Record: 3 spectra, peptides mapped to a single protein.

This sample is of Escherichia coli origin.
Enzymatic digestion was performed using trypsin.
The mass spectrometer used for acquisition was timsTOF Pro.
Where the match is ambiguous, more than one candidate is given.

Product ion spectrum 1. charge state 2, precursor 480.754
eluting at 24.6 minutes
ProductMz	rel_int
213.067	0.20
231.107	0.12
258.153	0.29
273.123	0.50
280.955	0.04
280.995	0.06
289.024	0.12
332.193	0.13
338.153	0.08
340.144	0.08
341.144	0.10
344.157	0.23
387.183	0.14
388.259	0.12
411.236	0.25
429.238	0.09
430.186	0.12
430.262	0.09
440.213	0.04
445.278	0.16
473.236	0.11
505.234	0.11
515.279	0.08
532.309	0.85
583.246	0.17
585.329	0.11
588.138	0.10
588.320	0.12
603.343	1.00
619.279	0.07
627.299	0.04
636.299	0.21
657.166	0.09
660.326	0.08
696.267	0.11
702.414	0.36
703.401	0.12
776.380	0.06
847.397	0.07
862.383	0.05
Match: EEVASGQIK
Match probability: 0.99
Ions assigned:
b3-H2O	340.144
int. ASGQ	344.157
y3	388.259
y4	445.278
y5-NH3	515.279
y5	532.309
y6-H2O	585.329
y6	603.343
y7	702.414

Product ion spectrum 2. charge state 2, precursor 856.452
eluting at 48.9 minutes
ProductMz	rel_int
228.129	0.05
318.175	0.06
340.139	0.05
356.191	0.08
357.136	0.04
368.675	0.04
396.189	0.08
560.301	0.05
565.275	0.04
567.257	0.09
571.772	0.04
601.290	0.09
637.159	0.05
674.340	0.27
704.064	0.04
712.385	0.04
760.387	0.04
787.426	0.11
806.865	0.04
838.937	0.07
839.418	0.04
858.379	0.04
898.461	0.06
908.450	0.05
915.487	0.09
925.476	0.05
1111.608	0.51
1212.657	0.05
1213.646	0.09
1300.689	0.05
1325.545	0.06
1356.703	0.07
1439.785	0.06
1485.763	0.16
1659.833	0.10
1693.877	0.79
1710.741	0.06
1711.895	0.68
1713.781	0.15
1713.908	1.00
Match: QVQGSTPVQLNLENGK
Match probability: 0.99
Ions assigned:
b2	228.129
y3	318.175
b3	356.191
b4-NH3	396.189
y5	560.301
b6	601.290
y6	674.340
y7	787.426
y8-NH3	898.461
b9-NH3	908.450
y8	915.487
b9	925.476
y10	1111.608
y11	1212.657
y13	1356.703
precursor	1711.895

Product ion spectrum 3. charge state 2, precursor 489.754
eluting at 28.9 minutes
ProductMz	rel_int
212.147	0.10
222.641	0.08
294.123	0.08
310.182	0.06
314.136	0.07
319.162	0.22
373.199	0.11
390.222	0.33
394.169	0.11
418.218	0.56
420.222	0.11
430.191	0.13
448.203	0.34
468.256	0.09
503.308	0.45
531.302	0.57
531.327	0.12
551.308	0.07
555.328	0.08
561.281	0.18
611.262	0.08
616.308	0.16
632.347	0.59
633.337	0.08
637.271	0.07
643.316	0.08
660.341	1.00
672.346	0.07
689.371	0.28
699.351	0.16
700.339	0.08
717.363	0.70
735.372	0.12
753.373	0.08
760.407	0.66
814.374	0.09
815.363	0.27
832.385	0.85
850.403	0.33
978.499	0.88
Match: RNFIEGDK
Match probability: 0.99
Ions assigned:
y3	319.162
a3	390.222
b3	418.218
y4-H2O	430.191
y4	448.203
a4	503.308
b4	531.302
y5	561.281
a5	632.347
b5-NH3	643.316
b5	660.341
a6	689.371
b6-H2O	699.351
b6-NH3	700.339
b6	717.363
b7-H2O	814.374
b7-NH3	815.363
b7	832.385
precursor	978.499

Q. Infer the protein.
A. Multidrug resistance protein MdtE (mdtE, Q8X4L0).

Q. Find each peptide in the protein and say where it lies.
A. RNFIEGDK (75-82), EEVASGQIK (224-232), QVQGSTPVQLNLENGK (233-248).

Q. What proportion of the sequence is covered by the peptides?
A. Coverage by residue: 33 of 385 (9%).